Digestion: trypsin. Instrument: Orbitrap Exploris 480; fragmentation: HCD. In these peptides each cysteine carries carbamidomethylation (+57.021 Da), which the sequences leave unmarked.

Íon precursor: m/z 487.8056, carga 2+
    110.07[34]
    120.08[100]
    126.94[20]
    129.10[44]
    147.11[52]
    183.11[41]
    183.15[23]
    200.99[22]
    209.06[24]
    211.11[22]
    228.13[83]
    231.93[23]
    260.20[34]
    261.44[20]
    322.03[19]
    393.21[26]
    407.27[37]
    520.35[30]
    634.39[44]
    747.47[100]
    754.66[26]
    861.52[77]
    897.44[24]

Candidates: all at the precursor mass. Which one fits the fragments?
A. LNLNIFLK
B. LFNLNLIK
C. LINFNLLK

Answer A: LNLNIFLK.

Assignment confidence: 99%
Assignments: y1 (147.11) | y2 (260.20) | y3 (407.27) | y4 (520.35) | y5 (634.39) | y6 (747.47) | y7 (861.52) | b2 (228.13) | y1-H2O (129.10) | b2-NH3 (211.11) | Imm-F (120.08)